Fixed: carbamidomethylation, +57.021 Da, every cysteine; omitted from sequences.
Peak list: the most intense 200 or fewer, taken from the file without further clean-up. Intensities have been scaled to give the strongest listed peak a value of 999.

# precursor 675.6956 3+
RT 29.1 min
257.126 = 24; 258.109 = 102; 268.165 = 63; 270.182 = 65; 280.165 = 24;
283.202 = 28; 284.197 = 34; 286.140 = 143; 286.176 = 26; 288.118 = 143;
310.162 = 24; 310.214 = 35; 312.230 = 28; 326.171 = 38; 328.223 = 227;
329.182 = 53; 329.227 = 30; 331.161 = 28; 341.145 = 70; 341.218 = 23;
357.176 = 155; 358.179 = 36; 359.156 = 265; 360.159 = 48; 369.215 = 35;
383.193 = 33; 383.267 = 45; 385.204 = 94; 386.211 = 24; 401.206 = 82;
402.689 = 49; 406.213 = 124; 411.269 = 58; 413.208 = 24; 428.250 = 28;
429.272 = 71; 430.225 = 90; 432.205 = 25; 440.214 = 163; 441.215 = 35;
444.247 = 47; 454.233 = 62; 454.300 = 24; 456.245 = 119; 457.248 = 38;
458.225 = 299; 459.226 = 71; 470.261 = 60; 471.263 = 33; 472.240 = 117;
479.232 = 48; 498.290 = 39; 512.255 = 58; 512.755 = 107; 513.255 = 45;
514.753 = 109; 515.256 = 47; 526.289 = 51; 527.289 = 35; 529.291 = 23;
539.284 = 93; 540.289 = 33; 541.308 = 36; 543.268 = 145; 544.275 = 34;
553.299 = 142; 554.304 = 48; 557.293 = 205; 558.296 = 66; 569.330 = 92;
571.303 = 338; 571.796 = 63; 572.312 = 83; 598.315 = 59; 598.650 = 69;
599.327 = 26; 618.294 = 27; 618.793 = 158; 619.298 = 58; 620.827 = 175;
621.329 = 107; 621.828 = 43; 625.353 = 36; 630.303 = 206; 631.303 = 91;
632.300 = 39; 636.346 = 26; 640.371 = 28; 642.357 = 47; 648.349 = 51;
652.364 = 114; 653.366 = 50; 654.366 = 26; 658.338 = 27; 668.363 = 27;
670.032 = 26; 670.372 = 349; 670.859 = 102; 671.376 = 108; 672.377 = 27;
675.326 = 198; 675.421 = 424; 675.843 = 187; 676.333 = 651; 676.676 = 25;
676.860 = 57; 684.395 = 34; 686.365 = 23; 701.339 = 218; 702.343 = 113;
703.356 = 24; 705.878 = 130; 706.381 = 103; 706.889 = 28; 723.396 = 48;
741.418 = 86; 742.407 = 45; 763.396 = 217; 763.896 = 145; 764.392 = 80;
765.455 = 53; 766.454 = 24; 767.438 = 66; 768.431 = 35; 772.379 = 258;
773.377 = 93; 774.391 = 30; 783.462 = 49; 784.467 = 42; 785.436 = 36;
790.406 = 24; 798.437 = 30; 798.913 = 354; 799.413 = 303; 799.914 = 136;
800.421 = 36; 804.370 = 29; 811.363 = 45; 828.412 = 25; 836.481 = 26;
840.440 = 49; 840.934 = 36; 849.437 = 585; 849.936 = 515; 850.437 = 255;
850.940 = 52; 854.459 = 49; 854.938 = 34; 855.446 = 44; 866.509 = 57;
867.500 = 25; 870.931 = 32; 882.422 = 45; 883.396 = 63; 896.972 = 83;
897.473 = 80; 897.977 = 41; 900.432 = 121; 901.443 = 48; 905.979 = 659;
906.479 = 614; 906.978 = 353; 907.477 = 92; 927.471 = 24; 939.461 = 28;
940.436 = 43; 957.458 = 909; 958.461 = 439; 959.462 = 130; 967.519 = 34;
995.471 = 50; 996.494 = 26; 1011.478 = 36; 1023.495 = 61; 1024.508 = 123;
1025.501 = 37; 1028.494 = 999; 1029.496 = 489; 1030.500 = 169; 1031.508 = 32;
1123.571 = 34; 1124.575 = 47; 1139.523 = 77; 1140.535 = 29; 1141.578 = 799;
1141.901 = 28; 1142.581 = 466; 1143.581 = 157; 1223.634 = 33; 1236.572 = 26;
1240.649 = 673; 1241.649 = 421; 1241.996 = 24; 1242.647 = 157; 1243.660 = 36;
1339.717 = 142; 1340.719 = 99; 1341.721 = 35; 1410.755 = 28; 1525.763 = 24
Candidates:
- TLLTADAVVIAGQAASHCVK (confidence 99%)
Mods: only the fixed ones
Elemental formula: C87H149N25O28S
Calculated mass: 2024.0725 Da
Explained intensity: 66%
Cleavages seen: 16 of 19
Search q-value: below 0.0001
Measured neutral mass: 2024.065 Da
Ions assigned: 257.126 = internal-AGQ; 258.109 = internal-ADA; 268.165 = internal-LTA-H2O; 270.182 = internal-AVV; 284.197 = internal-VIA; 286.140 = internal-DAV; 286.176 = internal-LTA; 288.118 = internal-TAD; 310.214 = b3-H2O; 312.230 = internal-VVI; 328.223 = b3; 329.227 = b3 isotope; 341.218 = internal-VIAG; 357.176 = internal-ADAV; 358.179 = internal-ADAV isotope; 359.156 = internal-TADA; 360.159 = internal-TADA isotope; 383.267 = internal-AVVI; 401.206 = internal-LTAD; 406.213 = y3; 429.272 = b4; 479.232 = y9²⁺; 514.753 = y10²⁺; 515.256 = y10²⁺ isotope; 543.268 = y4; 544.275 = y4 isotope; 620.827 = y12²⁺; 621.329 = y12²⁺ isotope; 621.828 = y12²⁺ 2nd isotope; 630.303 = y5; 631.303 = y5 isotope; 668.363 = b7-H2O; 686.365 = b7; 701.339 = y6; 702.343 = y6 isotope; 705.878 = y14²⁺; 706.381 = y14²⁺ isotope; 706.889 = y14²⁺ 2nd isotope; 763.396 = y15²⁺; 763.896 = y15²⁺ isotope; 764.392 = y15²⁺ 2nd isotope; 767.438 = b8-H2O; 772.379 = y7; 773.377 = y7 isotope; 785.436 = b8; 790.406 = y16-NH3²⁺; 798.913 = y16²⁺; 799.413 = y16²⁺ isotope; 799.914 = y16²⁺ 2nd isotope; 800.421 = y16²⁺ 3rd isotope; 840.440 = y17-H2O²⁺; 849.437 = y17²⁺; 849.936 = y17²⁺ isotope; 850.437 = y17²⁺ 2nd isotope; 850.940 = y17²⁺ 3rd isotope; 866.509 = b9-H2O; 882.422 = y8-H2O; 896.972 = y18-H2O²⁺; 897.473 = y18-H2O²⁺ isotope; 897.977 = y18-H2O²⁺ 2nd isotope; 900.432 = y8; 901.443 = y8 isotope; 905.979 = y18²⁺; 906.479 = y18²⁺ isotope; 906.978 = y18²⁺ 2nd isotope; 907.477 = y18²⁺ 3rd isotope; 940.436 = y9-NH3; 957.458 = y9; 958.461 = y9 isotope; 959.462 = y9 2nd isotope; 1011.478 = y10-NH3; 1028.494 = y10; 1029.496 = y10 isotope; 1030.500 = y10 2nd isotope; 1031.508 = y10 3rd isotope; 1123.571 = y11-H2O; 1124.575 = y11-H2O isotope; 1141.578 = y11; 1142.581 = y11 isotope; 1143.581 = y11 2nd isotope; 1223.634 = y12-NH3; 1240.649 = y12; 1241.649 = y12 isotope; 1242.647 = y12 2nd isotope; 1243.660 = y12 3rd isotope; 1339.717 = y13; 1340.719 = y13 isotope; 1341.721 = y13 2nd isotope; 1410.755 = y14

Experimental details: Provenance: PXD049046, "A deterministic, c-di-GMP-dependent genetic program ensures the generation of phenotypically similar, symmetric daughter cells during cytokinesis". The sample is from Myxococcus xanthus. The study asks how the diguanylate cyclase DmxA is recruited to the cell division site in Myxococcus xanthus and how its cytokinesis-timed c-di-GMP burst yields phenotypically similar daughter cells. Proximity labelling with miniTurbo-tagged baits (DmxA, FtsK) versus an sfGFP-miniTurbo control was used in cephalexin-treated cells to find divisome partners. Experimental condition: material: cells; treatment: biotin 100 µM and cephalexin 35 µg/ml; time: 4 h; medium: 1% CTT liquid medium; extract: streptavidin enrichment of biotinylated proteins, on-bead tryptic digest. Cleavage enzyme: trypsin. The measurements used Orbitrap Exploris 480 as the mass spectrometer and HCD for fragmentation.